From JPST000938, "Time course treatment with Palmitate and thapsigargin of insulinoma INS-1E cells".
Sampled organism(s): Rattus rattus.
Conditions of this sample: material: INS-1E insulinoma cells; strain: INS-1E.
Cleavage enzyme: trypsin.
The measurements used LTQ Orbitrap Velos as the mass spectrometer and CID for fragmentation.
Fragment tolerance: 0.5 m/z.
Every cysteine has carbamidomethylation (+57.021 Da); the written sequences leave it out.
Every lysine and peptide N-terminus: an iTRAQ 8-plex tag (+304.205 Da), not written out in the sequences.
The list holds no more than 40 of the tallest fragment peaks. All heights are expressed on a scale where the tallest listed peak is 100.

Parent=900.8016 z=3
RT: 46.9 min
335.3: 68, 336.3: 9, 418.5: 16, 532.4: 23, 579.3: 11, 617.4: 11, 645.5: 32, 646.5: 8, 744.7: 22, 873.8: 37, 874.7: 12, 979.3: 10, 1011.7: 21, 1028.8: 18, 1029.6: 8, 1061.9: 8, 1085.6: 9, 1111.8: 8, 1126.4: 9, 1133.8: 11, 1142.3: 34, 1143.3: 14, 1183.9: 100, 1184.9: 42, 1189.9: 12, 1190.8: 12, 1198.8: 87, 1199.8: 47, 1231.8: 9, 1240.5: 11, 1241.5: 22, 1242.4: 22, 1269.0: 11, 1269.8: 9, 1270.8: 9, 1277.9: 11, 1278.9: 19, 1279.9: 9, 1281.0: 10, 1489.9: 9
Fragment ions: 335.3 is y2+, 418.5 is b1+, 532.4 is b2+, 579.3 is y4+, 645.5 is b3+, 646.5 is b3+ M+1, 744.7 is b4+, 873.8 is b5+, 874.7 is b5+ M+1, 979.3 is y13++, 1011.7 is y5+, 1028.8 is y14++, 1061.9 is b13++, 1126.4 is b14++, 1142.3 is y16++, 1183.9 is b15++, 1231.8 is b8+, 1489.9 is b10+
Possible peptides:
* LNIVETQEEETVKEDCR (confidence 99%)
PTMs: only the fixed ones
Mass error: -2.5 ppm
Matched intensity: 53%
Backbone bonds with an ion: 11 of 16
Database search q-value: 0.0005
Protein: cGMP-inhibited 3',5'-cyclic phosphodiesterase 3B (Pde3b, Q63085)
Position in protein: 600-616
Observed mass: 2699.383 Da
Order not fixed by the main ion series: T6-E8, T11-V12, C16-R17